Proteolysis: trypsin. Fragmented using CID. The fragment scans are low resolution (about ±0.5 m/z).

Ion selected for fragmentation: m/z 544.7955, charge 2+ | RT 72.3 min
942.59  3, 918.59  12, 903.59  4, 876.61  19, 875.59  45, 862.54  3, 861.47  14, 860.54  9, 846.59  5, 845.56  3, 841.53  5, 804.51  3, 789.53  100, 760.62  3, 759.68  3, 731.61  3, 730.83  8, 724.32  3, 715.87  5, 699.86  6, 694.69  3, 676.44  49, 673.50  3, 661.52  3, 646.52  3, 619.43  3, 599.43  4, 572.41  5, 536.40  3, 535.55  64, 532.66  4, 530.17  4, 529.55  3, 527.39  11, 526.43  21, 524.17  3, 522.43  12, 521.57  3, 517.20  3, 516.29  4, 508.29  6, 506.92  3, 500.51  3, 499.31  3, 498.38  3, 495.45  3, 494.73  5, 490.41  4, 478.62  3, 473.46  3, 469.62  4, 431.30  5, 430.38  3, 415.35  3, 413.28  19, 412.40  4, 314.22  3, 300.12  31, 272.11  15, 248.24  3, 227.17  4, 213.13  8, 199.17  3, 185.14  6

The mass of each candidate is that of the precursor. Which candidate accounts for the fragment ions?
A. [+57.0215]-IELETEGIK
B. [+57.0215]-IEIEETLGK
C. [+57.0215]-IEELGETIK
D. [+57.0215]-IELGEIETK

Pick D, [+57.0215]-IELGEIETK. How many b and y ions match? 6 for A, 6 for B, 6 for C and 11 for D.

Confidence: 85%
Assignments:
248.24: y_2
490.41: y_4
619.43: y_5
676.44: y_6
789.53: y_7
918.59: y_8
300.12: b_2
413.28: b_3
599.43: b_5
841.53: b_7
942.59: b_8
272.11: a_2
535.55: p-H2O++